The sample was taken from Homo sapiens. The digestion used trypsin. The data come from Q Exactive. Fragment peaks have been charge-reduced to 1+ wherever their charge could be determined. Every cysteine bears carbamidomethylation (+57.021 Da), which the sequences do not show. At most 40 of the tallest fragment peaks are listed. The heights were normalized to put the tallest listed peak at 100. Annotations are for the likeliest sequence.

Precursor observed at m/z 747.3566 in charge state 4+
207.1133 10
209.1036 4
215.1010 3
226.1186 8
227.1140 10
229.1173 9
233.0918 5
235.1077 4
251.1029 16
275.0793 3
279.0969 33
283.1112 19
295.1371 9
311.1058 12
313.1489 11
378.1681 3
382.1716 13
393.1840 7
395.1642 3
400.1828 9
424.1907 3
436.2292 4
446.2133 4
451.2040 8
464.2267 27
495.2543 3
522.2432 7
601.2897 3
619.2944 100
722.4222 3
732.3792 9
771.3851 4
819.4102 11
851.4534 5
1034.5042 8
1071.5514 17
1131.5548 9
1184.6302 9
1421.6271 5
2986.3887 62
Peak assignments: 207.11 is int(SF-CO); 209.10 is y(2)-H2O+; 215.10 is int(DV); 227.11 is y(2)+; 229.12 is int(VE); 235.11 is int(SF); 251.10 is a(2)+; 275.08 is int(NC); 279.10 is b(2)+; 313.15 is int(PSQ); 378.17 is b(3)+; 400.18 is int(SPSQ); 451.20 is y(4)+; 464.23 is int(PASHA); 522.24 is y(5)+; 601.29 is y(6)-H2O+; 619.29 is y(6)+; 732.38 is y(7)+; 819.41 is y(8)+; 1034.50 is y(10)+; 1131.55 is y(11)+; 1421.63 is b(12)+; 2986.39 is precursor+
Proposed peptides: {"YDVENCLANKVDLSFSPSQSLPASHAH": 0.90}
Molecular formula: C129H196N36O44S
Calculated monoisotopic mass: 2985.3927 Da
Share of listed intensity explained: 74%
Cleavages seen: 11 of 26
Neutral mass: 2985.397 Da
Specificity: one end was not made by the enzyme